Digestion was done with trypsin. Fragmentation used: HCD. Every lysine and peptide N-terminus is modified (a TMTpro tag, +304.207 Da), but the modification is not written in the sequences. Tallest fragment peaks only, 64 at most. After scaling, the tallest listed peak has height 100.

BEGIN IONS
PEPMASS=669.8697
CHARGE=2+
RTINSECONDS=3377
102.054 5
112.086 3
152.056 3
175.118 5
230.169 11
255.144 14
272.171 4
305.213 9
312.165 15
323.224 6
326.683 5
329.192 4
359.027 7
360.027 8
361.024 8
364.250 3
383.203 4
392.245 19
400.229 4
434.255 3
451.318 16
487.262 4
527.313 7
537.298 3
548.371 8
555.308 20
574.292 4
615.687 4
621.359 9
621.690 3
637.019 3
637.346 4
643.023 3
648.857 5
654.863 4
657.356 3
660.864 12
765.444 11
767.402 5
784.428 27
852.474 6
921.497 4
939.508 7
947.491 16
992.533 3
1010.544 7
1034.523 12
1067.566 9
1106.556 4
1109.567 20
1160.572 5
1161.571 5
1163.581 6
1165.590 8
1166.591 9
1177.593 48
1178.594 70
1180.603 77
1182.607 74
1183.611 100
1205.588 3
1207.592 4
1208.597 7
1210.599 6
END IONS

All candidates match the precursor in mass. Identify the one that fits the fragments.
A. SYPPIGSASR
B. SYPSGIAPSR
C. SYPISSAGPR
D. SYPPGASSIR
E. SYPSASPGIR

Option C: SYPISSAGPR. b and y ions matched to peaks: 5 for A, 6 for B, 15 for C, 5 for D and 5 for E.

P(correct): 99%
Peak identities:
- 175.118: y1
- 272.171: y2
- 329.192: y3
- 400.229: y4
- 487.262: y5
- 574.292: y6
- 784.428: y8
- 947.491: y9
- 392.245: b1
- 555.308: b2
- 765.444: b4
- 852.474: b5
- 939.508: b6
- 1010.544: b7
- 1067.566: b8
- 255.144: y2-17
- 312.165: y3-17
- 383.203: y4-17
- 767.402: y8-17
- 537.298: b2-18
- 921.497: b6-18
- 992.533: b7-18
- 364.250: a1
- 527.313: a2
- 660.864: p-18^2
- 112.086: immonium R-17
- 305.213: whole tag